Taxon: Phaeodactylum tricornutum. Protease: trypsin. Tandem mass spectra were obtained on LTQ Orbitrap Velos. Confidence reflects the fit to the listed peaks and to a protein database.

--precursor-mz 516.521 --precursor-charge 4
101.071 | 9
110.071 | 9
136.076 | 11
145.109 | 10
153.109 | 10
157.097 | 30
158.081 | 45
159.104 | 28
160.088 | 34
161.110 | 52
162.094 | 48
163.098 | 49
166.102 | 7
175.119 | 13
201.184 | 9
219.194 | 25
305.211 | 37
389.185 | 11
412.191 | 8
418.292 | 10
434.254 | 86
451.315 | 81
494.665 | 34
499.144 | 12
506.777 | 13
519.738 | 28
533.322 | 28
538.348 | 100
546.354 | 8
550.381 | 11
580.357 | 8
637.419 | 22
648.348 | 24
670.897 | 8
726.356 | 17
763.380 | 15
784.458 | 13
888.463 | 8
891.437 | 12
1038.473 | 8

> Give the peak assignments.
immonium Q 101.071; whole tag 305.211; QM[Oxidation]L internal 389.185; b1+ 434.254; y1+ 451.315; b2+ 533.322; y2+ 538.348; y3+ 637.419; b3+ 648.348; b4+ 763.380; y4+ 784.458; b5+ 891.437; b6+ 1038.473

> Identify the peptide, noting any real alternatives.
[iTRAQ8plex]-EVDDQM[Oxidation]LQM[Oxidation]VSK[iTRAQ8plex], probability 0.99

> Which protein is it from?
Tubulin beta chain (PTTT1_LOCUS7008, A0A8J9X3H8), residues 303 to 314 (other genes whose proteins hold it: 1).

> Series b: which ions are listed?
b1, b2, b3, b4, b5 and b6.

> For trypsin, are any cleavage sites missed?
Missed cleavages: none.

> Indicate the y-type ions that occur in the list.
y1, y2, y3 and y4.